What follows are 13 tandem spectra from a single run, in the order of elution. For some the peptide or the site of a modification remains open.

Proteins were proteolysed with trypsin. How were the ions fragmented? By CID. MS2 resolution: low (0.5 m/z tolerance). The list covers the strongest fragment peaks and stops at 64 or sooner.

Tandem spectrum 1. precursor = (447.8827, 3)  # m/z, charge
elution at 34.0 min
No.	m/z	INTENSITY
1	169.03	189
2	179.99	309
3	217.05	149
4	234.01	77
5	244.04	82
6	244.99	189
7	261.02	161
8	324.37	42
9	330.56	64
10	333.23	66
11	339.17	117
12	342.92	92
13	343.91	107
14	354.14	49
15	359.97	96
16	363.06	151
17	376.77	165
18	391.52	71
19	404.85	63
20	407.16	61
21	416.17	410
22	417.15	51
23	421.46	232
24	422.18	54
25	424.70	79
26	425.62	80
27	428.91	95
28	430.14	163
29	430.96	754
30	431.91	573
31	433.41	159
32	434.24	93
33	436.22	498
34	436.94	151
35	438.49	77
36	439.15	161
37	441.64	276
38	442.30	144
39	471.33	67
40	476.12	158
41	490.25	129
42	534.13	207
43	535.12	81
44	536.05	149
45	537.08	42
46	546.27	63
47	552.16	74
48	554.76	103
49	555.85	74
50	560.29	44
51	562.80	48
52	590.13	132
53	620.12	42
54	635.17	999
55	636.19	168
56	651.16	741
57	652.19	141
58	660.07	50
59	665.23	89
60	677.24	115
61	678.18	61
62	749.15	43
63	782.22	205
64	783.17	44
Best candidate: KEFEMSNLQ[Deamidated]SK (confidence 98%)
Precursor mass error: -1.4 ppm
Intensity explained: 17%
What each peak is:
| m/z | ion |
|---|---|
| 217.05 | y2-NH3 |
| 234.01 | y2 |
| 333.23 | b5++ |
| 339.17 | y6++ |
| 363.06 | y3 |
| 376.77 | b6++ |
| 476.12 | y4 |
| 490.25 | b8++ |
| 534.13 | b4 |
| 535.12 | b4 M+1 |
| 554.76 | b9++ |
| 590.13 | y5 |
| 665.23 | b5 |
| 677.24 | y6 |
| 678.18 | y6 M+1 |

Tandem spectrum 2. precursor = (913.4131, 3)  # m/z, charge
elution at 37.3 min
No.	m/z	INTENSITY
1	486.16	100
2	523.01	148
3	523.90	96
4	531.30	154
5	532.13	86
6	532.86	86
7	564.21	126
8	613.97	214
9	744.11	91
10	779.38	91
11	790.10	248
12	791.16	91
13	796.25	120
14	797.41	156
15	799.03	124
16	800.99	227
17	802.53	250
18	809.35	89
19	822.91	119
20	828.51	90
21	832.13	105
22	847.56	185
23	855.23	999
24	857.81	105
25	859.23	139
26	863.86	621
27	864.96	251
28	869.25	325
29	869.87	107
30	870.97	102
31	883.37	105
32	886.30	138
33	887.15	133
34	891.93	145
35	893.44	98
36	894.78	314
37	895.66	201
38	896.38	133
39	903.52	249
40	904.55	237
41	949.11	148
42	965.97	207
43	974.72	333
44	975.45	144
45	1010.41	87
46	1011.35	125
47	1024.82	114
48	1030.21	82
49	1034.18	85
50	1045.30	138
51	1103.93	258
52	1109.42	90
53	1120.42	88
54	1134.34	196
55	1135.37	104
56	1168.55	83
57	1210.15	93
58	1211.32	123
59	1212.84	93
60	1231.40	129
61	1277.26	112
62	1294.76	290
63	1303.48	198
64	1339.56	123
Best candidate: GKEESC[Carbamidomethyl]VPASQETSLGQDTSDPASTR as its M+1 isotope (confidence 35%); another sequence or form (confidence 65%)
What each peak is:
| m/z | ion |
|---|---|
| 531.30 | y5 or b5 |
| 790.10 | b7 |
| 791.16 | b7 M+1 |
| 802.53 | b15++ |
| 869.25 | b8-H2O |
| 894.78 | b17++ |
| 949.11 | y9 |
| 974.72 | y19++ |
| 1045.30 | b10 |
| 1103.93 | y21++ or b21++ |
| 1134.34 | y11 |
| 1135.37 | y11 M+1 |
| 1231.40 | b24++ |

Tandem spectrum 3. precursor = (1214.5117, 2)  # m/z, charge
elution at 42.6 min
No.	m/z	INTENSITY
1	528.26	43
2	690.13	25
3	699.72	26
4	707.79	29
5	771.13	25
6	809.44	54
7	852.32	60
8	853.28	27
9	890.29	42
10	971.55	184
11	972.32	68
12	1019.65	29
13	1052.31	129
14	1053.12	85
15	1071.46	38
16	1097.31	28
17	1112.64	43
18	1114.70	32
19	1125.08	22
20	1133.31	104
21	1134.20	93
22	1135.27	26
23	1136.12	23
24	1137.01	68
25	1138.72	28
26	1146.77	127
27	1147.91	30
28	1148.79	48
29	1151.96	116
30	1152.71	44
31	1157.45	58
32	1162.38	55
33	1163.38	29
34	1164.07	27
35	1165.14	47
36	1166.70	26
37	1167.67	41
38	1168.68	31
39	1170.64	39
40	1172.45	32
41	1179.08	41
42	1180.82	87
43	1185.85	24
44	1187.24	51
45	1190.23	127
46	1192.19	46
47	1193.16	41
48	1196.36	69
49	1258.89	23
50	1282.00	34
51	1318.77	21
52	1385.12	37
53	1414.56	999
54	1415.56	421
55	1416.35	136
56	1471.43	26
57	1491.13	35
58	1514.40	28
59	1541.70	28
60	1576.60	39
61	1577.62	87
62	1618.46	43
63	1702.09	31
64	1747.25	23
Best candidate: SC[Carbamidomethyl]QSSSGDTC[Carbamidomethyl]PGSPQEAQKC[Carbamidomethyl]VR as its M+2 isotope (confidence 45%); SC[Carbamidomethyl]QSSSGDTC[Carbamidomethyl]PGSPQ[Deamidated]EAQKC[Carbamidomethyl]VR as its M+1 isotope (confidence 5%); another sequence or form (confidence 50%)
What each peak is under the best match:
| m/z | ion |
|---|---|
| 890.29 | y7 |
| 1052.31 | b10-H2O |
| 1053.12 | b10-H2O M+1 |

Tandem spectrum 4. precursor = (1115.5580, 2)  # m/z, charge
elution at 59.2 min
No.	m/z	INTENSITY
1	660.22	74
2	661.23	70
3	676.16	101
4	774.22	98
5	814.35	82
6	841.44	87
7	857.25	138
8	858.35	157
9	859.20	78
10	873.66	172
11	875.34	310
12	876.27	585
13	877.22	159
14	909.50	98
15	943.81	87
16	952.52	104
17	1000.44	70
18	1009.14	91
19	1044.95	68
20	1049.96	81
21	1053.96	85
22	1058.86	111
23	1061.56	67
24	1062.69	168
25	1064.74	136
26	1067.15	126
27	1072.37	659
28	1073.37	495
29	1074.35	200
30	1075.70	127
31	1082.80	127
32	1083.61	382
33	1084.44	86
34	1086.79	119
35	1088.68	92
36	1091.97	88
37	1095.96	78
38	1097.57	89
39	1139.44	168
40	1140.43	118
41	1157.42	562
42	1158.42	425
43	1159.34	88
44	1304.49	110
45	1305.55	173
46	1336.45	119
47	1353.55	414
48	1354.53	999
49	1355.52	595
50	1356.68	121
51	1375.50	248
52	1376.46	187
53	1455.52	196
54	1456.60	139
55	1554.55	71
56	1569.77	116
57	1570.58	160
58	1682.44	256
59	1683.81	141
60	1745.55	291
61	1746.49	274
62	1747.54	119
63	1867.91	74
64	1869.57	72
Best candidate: VIYQGVNTPGQPVSLEGQQQS as its M+1 isotope (confidence 65%); another sequence or form (confidence 35%)
What each peak is:
| m/z | ion |
|---|---|
| 660.22 | b6 |
| 676.16 | y6 |
| 774.22 | b7 |
| 857.25 | b8-H2O |
| 858.35 | b8-NH3 or y8-H2O |
| 875.34 | b8 |
| 876.27 | y8 |
| 877.22 | y8 M+1 |
| 1072.37 | y10 |
| 1073.37 | y10 M+1 |
| 1139.44 | b11-H2O |
| 1157.42 | b11 |
| 1158.42 | b11 M+1 |
| 1336.45 | b13-NH3 or y13-H2O |
| 1353.55 | b13 |
| 1354.53 | y13 |
| 1355.52 | y13 M+1 |
| 1455.52 | y14 |
| 1456.60 | y14 M+1 |
| 1867.91 | b18 |

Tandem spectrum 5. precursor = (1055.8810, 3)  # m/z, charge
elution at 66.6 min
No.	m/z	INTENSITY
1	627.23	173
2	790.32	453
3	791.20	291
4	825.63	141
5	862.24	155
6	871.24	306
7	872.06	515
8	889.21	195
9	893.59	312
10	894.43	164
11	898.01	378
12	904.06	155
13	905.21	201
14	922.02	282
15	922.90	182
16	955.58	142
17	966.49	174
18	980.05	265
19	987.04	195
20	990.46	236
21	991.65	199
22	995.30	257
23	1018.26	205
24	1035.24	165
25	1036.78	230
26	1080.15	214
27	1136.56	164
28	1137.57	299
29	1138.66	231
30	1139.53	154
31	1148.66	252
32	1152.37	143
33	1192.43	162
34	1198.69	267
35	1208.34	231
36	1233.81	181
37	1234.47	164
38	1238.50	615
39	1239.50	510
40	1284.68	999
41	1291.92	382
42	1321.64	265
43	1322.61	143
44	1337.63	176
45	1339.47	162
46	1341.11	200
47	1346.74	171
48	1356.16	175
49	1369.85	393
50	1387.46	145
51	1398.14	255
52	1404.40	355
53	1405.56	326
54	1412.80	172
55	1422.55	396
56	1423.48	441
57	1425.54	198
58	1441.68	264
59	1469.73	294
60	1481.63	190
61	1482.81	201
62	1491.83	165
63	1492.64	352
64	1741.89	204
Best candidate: ILLDQGQ[Deamidated]THSVETPYGSVTFTVYGTPKPK as its M+1 isotope (confidence 70%); ILLDQ[Deamidated]GQTHSVETPYGSVTFTVYGTPKPK as its M+1 isotope (confidence 15%)
What each peak is under the best match:
| m/z | ion |
|---|---|
| 627.23 | y6 |
| 790.32 | y7 |
| 791.20 | y7 M+1 |
| 871.24 | y16++ or b16++ |
| 889.21 | y8 |
| 922.02 | y17++ |
| 990.46 | y9 |
| 1137.57 | y10 |
| 1198.69 | y22++ |
| 1238.50 | y11 |
| 1239.50 | y11 M+1 |
| 1291.92 | y24++ |
| 1337.63 | y12 |
| 1423.48 | b13 |
| 1469.73 | y27++ |
| 1481.63 | y14 |
| 1482.81 | y14 M+1 |
| 1741.89 | y16 |

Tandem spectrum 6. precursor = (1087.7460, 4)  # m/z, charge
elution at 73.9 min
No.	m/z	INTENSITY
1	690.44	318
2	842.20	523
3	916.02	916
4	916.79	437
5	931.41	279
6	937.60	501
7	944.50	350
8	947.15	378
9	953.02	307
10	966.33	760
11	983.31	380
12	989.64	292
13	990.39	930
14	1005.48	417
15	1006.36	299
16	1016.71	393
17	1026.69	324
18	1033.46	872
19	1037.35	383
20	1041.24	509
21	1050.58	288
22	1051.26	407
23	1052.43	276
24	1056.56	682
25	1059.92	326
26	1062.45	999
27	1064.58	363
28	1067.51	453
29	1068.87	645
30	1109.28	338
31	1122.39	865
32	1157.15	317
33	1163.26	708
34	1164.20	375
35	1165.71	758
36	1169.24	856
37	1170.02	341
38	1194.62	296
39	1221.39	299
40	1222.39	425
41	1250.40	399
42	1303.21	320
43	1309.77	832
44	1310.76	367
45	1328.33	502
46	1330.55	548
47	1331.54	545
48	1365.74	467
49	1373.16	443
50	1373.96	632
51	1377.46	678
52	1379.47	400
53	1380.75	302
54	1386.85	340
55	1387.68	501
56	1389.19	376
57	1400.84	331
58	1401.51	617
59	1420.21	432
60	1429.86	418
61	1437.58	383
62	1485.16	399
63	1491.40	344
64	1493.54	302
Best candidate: NLHMEQAPVDLDQPTSSFHVGTC[Carbamidomethyl]FANAESGTYFDGTGFAK as its M+1 isotope (confidence 50%); NLHMEQAPVDLDQPTSSFHVGTC[Carbamidomethyl]FAN[Deamidated]AESGTYFDGTGFAK (confidence 5%); N[Deamidated]LHMEQAPVDLDQPTSSFHVGTC[Carbamidomethyl]FANAESGTYFDGTGFAK (confidence 5%); another sequence or form (confidence 40%)
What each peak is under the best match:
| m/z | ion |
|---|---|
| 989.64 | y28-H2O+++ |
| 1005.48 | y9 |
| 1006.36 | y9 M+1 |
| 1051.26 | y20++ |
| 1169.24 | y22++ |
| 1250.40 | y12 |
| 1379.47 | y13 |

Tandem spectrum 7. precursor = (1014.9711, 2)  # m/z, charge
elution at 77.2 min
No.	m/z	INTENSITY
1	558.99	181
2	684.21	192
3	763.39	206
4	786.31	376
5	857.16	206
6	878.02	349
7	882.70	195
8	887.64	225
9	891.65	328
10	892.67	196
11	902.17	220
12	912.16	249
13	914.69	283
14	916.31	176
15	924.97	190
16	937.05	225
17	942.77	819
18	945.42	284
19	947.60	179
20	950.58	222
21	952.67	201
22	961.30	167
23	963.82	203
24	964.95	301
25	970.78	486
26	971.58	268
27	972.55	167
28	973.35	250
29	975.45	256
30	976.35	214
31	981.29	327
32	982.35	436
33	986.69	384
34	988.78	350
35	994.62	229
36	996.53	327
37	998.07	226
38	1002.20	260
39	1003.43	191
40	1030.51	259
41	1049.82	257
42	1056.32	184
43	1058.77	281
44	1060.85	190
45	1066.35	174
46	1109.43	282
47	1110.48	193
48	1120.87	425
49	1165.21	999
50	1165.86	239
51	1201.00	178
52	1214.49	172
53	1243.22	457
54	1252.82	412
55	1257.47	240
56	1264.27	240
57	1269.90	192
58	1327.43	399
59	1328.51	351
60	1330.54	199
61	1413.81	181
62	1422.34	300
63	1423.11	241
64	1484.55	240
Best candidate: GLENMGVAFQ[Deamidated]SMMTGGNVGK (confidence 15%); GLENMGVAFQSMMTGGNVGK as its M+1 isotope (confidence 15%); GLENMGVAFQSMMTGGN[Deamidated]VGK (confidence 5%); another sequence or form (confidence 65%)
What each peak is under the best match:
| m/z | ion |
|---|---|
| 684.21 | b7-NH3 |
| 763.39 | y8 |
| 981.29 | y10 |
| 986.69 | y19++ |
| 1030.51 | b10-H2O |
| 1257.47 | y12 |
| 1484.55 | y15 |

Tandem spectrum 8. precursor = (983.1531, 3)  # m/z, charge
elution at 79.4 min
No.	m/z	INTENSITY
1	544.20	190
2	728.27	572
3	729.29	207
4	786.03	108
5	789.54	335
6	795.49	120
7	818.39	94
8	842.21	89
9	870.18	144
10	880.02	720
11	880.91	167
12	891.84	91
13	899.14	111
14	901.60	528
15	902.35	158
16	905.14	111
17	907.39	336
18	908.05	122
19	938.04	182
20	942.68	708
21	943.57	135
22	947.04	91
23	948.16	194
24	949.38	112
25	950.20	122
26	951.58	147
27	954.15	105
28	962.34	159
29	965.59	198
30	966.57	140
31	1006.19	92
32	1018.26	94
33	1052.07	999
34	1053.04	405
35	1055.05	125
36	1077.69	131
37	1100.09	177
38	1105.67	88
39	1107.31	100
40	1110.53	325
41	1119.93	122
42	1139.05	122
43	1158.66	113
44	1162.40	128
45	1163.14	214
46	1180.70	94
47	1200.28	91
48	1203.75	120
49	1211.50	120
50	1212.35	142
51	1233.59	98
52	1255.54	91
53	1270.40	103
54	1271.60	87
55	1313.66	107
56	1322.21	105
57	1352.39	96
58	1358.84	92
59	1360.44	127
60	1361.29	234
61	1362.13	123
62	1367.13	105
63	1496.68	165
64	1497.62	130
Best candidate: LIPDTPYSVNIVALYSDGEGNPSPSQGR as its M+1 isotope (confidence 60%); LIPDTPYSVN[Deamidated]IVALYSDGEGNPSPSQGR (confidence 10%); another sequence or form (confidence 30%)
What each peak is under the best match:
| m/z | ion |
|---|---|
| 544.20 | y5 |
| 728.27 | y7 |
| 729.29 | y7 M+1 |
| 842.21 | y8 |
| 899.14 | y9 |
| 1110.53 | b21++ |
| 1158.66 | b22++ |
| 1200.28 | y12 |
| 1270.40 | y13-NH3 |
| 1360.44 | y26++ |
| 1496.68 | b14 |
| 1497.62 | b14 M+1 |

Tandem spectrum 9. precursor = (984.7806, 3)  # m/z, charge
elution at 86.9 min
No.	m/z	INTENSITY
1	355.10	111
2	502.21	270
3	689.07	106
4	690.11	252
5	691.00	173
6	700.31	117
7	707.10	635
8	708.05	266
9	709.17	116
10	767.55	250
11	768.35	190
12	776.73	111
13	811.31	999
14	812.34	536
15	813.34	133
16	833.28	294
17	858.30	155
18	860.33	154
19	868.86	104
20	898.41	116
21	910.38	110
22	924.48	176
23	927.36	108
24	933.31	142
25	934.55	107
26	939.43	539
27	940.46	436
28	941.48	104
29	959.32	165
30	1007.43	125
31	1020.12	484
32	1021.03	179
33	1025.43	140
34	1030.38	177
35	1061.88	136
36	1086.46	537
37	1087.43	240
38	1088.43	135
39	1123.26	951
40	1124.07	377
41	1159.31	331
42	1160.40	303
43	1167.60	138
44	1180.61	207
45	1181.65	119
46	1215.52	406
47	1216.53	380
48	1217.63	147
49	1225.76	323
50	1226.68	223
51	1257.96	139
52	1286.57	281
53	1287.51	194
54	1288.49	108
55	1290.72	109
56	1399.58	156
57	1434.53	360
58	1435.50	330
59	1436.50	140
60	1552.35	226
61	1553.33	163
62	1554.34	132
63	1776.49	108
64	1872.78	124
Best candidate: C[Carbamidomethyl]C[Carbamidomethyl]AEAN[Deamidated]PPAC[Carbamidomethyl]YGTVLAEFQPLVEEPK as its M+1 isotope (confidence 90%)
Intensity explained: 57%
What each peak is:
| m/z | ion |
|---|---|
| 355.10 | y3-H2O |
| 502.21 | y4 |
| 689.07 | b6-H2O |
| 690.11 | b6-NH3 |
| 700.31 | y12++ |
| 707.10 | b6 |
| 708.05 | b6 M+1 |
| 776.73 | b14++ |
| 811.31 | y7 |
| 812.34 | y7 M+1 |
| 833.28 | b15++ |
| 868.86 | b16++ |
| 910.38 | y16++ |
| 924.48 | b17-H2O++ |
| 933.31 | b17++ |
| 939.43 | y8 |
| 1061.88 | b19-H2O++ |
| 1086.46 | y9 |
| 1087.43 | y9 M+1 |
| 1123.26 | y20++ |
| 1180.61 | y21++ |
| 1215.52 | y10 |
| 1216.53 | y10 M+1 |
| 1225.76 | b22++ |
| 1286.57 | y11 |
| 1287.51 | y11 M+1 |
| 1399.58 | y12 |
| 1552.35 | b14 |
| 1553.33 | b14 M+1 |

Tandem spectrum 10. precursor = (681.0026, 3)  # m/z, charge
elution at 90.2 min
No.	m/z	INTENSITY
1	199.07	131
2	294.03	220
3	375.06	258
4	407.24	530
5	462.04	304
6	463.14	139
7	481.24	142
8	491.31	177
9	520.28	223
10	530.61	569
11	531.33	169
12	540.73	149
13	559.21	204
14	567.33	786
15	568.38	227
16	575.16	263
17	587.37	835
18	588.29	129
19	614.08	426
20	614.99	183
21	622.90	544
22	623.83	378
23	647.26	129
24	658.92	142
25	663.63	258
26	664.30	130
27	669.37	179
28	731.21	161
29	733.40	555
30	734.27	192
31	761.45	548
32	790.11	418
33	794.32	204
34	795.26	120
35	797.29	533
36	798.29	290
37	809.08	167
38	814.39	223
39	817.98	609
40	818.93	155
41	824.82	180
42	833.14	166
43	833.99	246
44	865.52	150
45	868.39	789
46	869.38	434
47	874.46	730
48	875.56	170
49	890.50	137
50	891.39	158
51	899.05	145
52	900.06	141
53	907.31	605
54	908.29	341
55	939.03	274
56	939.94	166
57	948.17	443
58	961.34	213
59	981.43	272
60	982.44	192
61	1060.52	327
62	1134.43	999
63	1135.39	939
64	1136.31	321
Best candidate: IEFEQFLPMMQAISNNK as its M+1 isotope (confidence 90%)
Intensity explained: 24%
What each peak is:
| m/z | ion |
|---|---|
| 375.06 | y3 |
| 462.04 | y4 |
| 567.33 | y10++ |
| 575.16 | y5 |
| 647.26 | b5 |
| 733.40 | b12++ |
| 761.45 | y13++ |
| 790.11 | b13++ |
| 794.32 | b6 |
| 795.26 | b6 M+1 |
| 833.14 | b14++ |
| 890.50 | b15++ or y15-H2O++ |
| 907.31 | b7 |
| 908.29 | b7 M+1 |

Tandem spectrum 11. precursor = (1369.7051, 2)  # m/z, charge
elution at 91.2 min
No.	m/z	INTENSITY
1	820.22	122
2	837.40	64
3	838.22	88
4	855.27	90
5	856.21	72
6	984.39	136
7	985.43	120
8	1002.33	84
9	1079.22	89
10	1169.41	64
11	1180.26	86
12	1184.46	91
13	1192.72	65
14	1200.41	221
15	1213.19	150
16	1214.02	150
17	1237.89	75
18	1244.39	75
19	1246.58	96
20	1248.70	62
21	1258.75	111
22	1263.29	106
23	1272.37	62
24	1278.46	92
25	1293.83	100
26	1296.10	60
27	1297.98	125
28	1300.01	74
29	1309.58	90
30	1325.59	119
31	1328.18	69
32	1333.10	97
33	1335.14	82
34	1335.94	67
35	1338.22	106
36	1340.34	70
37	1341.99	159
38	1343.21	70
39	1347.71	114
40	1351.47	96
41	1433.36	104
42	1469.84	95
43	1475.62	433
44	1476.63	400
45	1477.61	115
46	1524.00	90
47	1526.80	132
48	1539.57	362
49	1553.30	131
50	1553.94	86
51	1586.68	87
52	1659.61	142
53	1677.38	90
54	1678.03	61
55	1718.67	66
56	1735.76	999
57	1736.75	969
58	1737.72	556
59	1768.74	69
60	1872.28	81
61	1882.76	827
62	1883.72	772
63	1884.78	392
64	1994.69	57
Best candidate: GQLTIDQVFPYPSVLSEEQAQFLK as its M+1 isotope (confidence 35%); another sequence or form (confidence 65%)
What each peak is:
| m/z | ion |
|---|---|
| 837.40 | b8-H2O |
| 838.22 | b8-NH3 |
| 855.27 | b8 |
| 984.39 | b9-H2O |
| 1002.33 | b9 |
| 1079.22 | y9 |
| 1169.41 | y20++ |
| 1192.72 | y10 |
| 1244.39 | b11-H2O |
| 1475.62 | y13 |
| 1476.63 | y13 M+1 |
| 1718.67 | y15-NH3 |
| 1735.76 | y15 |
| 1736.75 | y15 M+1 |
| 1882.76 | y16 |
| 1883.72 | y16 M+1 |

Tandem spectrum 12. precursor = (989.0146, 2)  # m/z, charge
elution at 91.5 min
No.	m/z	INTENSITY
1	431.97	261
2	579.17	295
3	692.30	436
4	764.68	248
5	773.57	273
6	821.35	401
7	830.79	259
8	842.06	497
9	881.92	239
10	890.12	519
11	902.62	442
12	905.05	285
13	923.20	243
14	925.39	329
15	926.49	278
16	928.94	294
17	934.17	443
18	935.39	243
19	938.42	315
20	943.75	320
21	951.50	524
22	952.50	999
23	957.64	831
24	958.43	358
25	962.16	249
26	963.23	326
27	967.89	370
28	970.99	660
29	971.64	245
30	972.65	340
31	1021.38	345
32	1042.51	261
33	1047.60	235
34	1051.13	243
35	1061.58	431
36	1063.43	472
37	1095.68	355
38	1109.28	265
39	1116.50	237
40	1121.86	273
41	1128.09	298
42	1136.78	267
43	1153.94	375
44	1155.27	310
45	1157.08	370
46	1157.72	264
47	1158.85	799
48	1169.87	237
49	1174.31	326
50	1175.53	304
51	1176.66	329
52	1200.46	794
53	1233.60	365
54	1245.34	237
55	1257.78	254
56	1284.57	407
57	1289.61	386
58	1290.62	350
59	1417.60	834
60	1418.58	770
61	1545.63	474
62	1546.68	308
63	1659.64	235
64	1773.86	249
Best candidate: TSEIQGANQLLELFDLGK as its M+1 isotope (confidence 85%); another sequence or form (confidence 15%)
Intensity explained: 27%
What each peak is:
| m/z | ion |
|---|---|
| 431.97 | y4 |
| 579.17 | y5 |
| 692.30 | y6 |
| 773.57 | y14++ |
| 821.35 | y7 |
| 928.94 | y17-H2O++ |
| 938.42 | y17++ |
| 1042.51 | b10 |
| 1047.60 | y9 |
| 1284.57 | b12 |
| 1289.61 | y11 |
| 1290.62 | y11 M+1 |
| 1417.60 | y13 |
| 1418.58 | y13 M+1 |
| 1545.63 | y14 |
| 1546.68 | y14 M+1 |
| 1659.64 | b15 |

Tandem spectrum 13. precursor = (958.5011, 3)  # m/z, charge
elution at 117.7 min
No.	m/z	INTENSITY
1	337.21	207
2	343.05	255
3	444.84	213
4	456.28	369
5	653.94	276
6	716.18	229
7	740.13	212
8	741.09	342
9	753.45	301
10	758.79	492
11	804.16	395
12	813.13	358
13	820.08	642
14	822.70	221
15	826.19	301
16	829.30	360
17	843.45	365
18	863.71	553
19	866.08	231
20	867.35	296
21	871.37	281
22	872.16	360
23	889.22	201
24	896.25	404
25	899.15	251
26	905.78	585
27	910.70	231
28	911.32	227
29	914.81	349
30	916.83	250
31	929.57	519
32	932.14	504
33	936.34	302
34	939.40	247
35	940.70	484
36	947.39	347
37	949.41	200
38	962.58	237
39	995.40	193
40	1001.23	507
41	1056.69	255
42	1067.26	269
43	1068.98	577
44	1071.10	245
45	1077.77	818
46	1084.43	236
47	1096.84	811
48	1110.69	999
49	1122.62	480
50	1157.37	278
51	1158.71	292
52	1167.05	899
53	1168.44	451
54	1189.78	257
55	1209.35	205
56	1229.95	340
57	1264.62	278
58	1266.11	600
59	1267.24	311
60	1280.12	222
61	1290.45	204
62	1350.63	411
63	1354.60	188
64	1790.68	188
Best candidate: GEQILLSDNAASLAVQAFLQMCNLPVK (confidence 70%); another sequence or form (confidence 30%)
What each peak is:
| m/z | ion |
|---|---|
| 337.21 | y6++ |
| 343.05 | y3 |
| 456.28 | y4 |
| 741.09 | b7 |
| 804.16 | y7 |
| 905.78 | b18-H2O++ |
| 914.81 | b18++ |
| 916.83 | y17++ |
| 932.14 | y8 |
| 962.58 | b19-H2O++ |
| 1067.26 | y20++ |
| 1084.43 | a11 |
| 1110.69 | y21++ |
| 1167.05 | y22++ |
| 1209.35 | b23++ |
| 1266.11 | b24++ |
| 1280.12 | y24++ |